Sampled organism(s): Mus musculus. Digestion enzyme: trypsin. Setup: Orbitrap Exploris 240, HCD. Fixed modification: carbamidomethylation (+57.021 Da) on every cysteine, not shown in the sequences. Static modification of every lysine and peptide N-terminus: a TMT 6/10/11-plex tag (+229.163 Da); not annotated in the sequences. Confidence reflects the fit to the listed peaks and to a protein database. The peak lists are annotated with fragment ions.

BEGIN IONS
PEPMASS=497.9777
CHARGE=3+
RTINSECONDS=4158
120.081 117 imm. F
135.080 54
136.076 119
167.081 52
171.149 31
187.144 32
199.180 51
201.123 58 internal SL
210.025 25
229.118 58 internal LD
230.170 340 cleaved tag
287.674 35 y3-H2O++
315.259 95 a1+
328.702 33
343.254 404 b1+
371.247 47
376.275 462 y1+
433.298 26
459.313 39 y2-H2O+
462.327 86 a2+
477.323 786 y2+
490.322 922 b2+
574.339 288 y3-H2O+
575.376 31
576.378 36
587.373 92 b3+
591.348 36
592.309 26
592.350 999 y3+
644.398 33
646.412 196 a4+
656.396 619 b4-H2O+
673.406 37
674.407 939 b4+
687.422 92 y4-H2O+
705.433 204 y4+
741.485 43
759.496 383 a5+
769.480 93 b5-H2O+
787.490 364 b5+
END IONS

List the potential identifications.
1. LFPSLLDTK | 99%